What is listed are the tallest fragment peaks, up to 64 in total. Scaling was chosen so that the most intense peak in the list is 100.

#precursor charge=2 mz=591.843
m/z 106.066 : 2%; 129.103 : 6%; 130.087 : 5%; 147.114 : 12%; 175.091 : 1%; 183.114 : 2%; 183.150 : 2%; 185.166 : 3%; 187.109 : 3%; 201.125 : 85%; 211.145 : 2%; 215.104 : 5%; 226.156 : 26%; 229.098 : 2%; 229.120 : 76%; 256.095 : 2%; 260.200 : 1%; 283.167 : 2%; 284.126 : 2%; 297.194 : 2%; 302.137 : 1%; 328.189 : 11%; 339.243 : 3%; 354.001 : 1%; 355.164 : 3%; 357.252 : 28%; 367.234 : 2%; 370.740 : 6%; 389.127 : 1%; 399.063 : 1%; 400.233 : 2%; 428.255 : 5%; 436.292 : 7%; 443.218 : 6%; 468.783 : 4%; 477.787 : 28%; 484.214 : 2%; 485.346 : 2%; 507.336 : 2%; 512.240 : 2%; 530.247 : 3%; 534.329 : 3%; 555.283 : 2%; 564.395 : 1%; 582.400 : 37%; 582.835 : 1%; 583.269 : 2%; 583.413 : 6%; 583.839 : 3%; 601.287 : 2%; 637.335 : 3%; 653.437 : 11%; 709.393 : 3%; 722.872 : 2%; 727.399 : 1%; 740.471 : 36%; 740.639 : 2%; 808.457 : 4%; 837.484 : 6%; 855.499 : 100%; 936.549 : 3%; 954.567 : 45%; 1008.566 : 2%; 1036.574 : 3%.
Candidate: DLVDSAPKPIK (confident)
Modified residues: none
Theoretical neutral mass: 1181.6656 Da
Share of listed intensity explained: 91%
Protein's organism: Acididesulfobacillus acetoxydans
Annotation: [(129.103, "y1-18"), (130.087, "y1-17"), (147.114, "y1"), (183.150, "PI-28 internal"), (187.109, "VD-28 internal"), (201.125, "a2"), (211.145, "PI internal"), (215.104, "VD internal"), (226.156, "PK internal"), (229.120, "b2"), (260.200, "y2"), (284.126, "VDS-18 internal"), (297.194, "APK internal"), (302.137, "VDS internal"), (328.189, "b3"), (339.243, "y3-18"), (357.252, "y3"), (370.740, "y7^2"), (428.255, "y8^2"), (436.292, "PKPI internal"), (443.218, "b4"), (468.783, "y9-18^2"), (477.787, "y9^2"), (485.346, "y4"), (512.240, "b5-18"), (530.247, "b5"), (534.329, "y10^2"), (582.400, "y5"), (582.835, "parent-18^2"), (601.287, "b6"), (653.437, "y6"), (740.471, "y7"), (837.484, "y8-18"), (855.499, "y8"), (936.549, "y9-18"), (954.567, "y9"), (1036.574, "b10")]

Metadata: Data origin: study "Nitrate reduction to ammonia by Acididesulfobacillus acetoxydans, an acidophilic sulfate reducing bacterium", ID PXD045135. Biological source: Acididesulfobacillus acetoxydans. Sample details: strain: DSM 29876; material: cells; medium: anoxic basal medium with glycerol and yeast extract; time: mid-exponential phase; treatment: nitrate as electron acceptor (20 mM nitrate). The proteins were cleaved with trypsin. Measured on Orbitrap Exploris 480 (HCD).